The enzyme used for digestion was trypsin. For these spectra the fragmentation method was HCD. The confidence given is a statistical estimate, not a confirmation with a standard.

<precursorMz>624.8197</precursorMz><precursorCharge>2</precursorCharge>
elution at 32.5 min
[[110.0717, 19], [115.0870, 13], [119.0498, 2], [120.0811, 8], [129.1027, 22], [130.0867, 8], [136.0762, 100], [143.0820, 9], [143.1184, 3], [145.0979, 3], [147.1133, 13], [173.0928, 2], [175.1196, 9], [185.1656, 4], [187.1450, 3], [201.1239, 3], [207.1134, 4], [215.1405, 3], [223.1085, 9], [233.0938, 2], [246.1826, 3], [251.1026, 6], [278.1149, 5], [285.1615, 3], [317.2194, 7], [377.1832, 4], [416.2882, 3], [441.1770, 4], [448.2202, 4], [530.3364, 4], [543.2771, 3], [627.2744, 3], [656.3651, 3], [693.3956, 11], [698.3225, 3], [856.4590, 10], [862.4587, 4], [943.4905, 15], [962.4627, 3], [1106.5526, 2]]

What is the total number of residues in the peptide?
Residue count: 11.

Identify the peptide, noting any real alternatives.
{"AAYSYYNVAVK": 0.99}

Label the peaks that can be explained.
* 115.09 = a2
* 129.10 = y1-H2O
* 130.09 = y1-NH3
* 136.08 = imm Y
* 143.08 = b2
* 147.11 = y1
* 223.11 = internal YS-CO
* 233.09 = internal YS-H2O
* 246.18 = y2
* 251.10 = internal YS
* 278.11 = internal YN
* 317.22 = y3
* 377.18 = internal YNV
* 416.29 = y4
* 441.18 = internal YYN
* 448.22 = internal YNVA
* 530.34 = y5
* 693.40 = y6
* 856.46 = y7
* 943.49 = y8
* 1106.55 = y9

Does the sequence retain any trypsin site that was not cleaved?
No site was missed.

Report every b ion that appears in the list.
b2.

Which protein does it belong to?
Glycylpeptide N-tetradecanoyltransferase (LOC123070390, A0A9R1FKK2), residues 359 to 369; it is shared, with other genes numbering 2.

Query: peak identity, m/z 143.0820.
The peak at m/z 143.0820 comes from b2, that is, the first 2 residues (AA), charge 1+.